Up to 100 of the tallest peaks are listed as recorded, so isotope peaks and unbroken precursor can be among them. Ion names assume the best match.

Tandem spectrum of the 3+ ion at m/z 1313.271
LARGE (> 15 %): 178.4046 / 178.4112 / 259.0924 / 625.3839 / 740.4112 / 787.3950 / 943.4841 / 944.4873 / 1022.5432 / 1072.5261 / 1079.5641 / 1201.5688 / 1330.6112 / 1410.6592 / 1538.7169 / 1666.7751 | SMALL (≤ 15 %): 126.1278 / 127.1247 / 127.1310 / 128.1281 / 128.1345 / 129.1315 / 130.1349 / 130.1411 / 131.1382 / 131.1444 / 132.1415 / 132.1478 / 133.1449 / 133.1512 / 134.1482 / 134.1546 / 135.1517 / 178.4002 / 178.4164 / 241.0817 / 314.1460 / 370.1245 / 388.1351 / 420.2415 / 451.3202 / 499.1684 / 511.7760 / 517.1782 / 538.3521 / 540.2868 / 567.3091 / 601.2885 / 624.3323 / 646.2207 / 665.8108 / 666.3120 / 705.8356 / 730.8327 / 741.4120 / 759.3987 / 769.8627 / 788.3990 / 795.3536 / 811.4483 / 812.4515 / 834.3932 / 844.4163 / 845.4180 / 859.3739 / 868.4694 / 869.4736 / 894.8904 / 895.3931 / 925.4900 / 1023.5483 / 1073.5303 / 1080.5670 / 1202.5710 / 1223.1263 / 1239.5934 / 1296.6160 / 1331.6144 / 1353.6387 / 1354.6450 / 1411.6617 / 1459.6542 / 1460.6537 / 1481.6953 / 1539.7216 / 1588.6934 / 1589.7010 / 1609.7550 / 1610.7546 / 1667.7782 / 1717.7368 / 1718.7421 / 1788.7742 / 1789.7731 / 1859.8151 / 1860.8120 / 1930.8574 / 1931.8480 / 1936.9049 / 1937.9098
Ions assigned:
m/z 451.3202: y1 +K(tmtpro)
m/z 538.3521: y2 +S
m/z 625.3839: y3 +S
m/z 740.4112: y4 +D
m/z 811.4483: y5 +A
m/z 868.4694: y6 +G
m/z 925.4900: y7 +G
m/z 1022.5432: y8 +P
m/z 511.7760: y8^2+
m/z 1079.5641: y9 +G
m/z 540.2868: y9^2+
m/z 1239.5934: y10 +C(cam)
m/z 1296.6160: y11 +G
m/z 1353.6387: y12 +G
m/z 1410.6592: y13 +G
m/z 705.8356: y13^2+
m/z 1481.6953: y14 +A
m/z 1538.7169: y15 +G
m/z 769.8627: y15^2+
m/z 1609.7550: y16 +A
m/z 1666.7751: y17 +G
m/z 1936.9049: y21
m/z 420.2415: b1 +(tmtpro)-D
m/z 567.3091: b2 +F
m/z 624.3323: b3 +G
m/z 787.3950: b4 +Y
m/z 844.4163: b5 +G
m/z 943.4841: b6 +V
m/z 1072.5261: b7 +E
m/z 1201.5688: b8 +E
m/z 1330.6112: b9 +E
m/z 1459.6542: b10 +E
m/z 1588.6934: b11 +E
m/z 1717.7368: b12 +E
m/z 1788.7742: b13 +A
m/z 1859.8151: b14 +A
m/z 1930.8574: b15 +A
m/z 759.3987: a4
m/z 241.0817: int(EE-H2O)
m/z 259.0924: int(EE)
m/z 370.1245: int(EEE-H2O)
m/z 388.1351: int(EEE)
m/z 517.1782: int(EEEE)
m/z 126.1278: tag reporter
m/z 127.1247: tag reporter
m/z 127.1310: tag reporter
m/z 128.1281: tag reporter
m/z 128.1345: tag reporter
m/z 129.1315: tag reporter
m/z 130.1349: tag reporter
m/z 130.1411: tag reporter
m/z 131.1382: tag reporter
m/z 131.1444: tag reporter
m/z 132.1415: tag reporter
m/z 132.1478: tag reporter
m/z 133.1449: tag reporter
m/z 133.1512: tag reporter
m/z 134.1482: tag reporter
m/z 134.1546: tag reporter
m/z 135.1517: tag reporter
m/z 741.4120: y4 isotope
m/z 788.3990: b4 isotope
m/z 812.4515: y5 isotope
m/z 845.4180: b5 isotope
m/z 869.4736: y6 isotope
m/z 944.4873: b6 isotope
m/z 1023.5483: y8 isotope
m/z 1073.5303: b7 isotope
m/z 1080.5670: y9 isotope
m/z 1202.5710: b8 isotope
m/z 1331.6144: b9 isotope
m/z 1354.6450: y12 isotope
m/z 1411.6617: y13 isotope
m/z 1460.6537: b10 isotope
m/z 1539.7216: y15 isotope
m/z 1589.7010: b11 isotope
m/z 1610.7546: y16 isotope
m/z 1667.7782: y17 isotope
m/z 1718.7421: b12 isotope
m/z 1789.7731: b13 isotope
m/z 1860.8120: b14 isotope
m/z 1931.8480: b15 isotope
m/z 1937.9098: y21 isotope
Proposed peptides: {"(tmtpro)-DFGYGVEEEEEEAAAAGGGVGAGAGGGC(cam)GPGGADSSK(tmtpro)": 0.99}
Modifications: a TMTpro tag on the N-terminus, carbamidomethylation on C28 and a TMTpro tag on K37
Formula: C151[13C]14H251N41[15N]4O64S
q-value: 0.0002
Precursor neutral mass: 3936.791 Da
Residues the ladder does not order: G17-V20

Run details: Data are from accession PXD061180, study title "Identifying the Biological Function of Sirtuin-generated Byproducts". Derived from Homo sapiens. For digestion, trypsin was used. The instrument was Orbitrap Fusion Lumos, and the fragmentation method was HCD.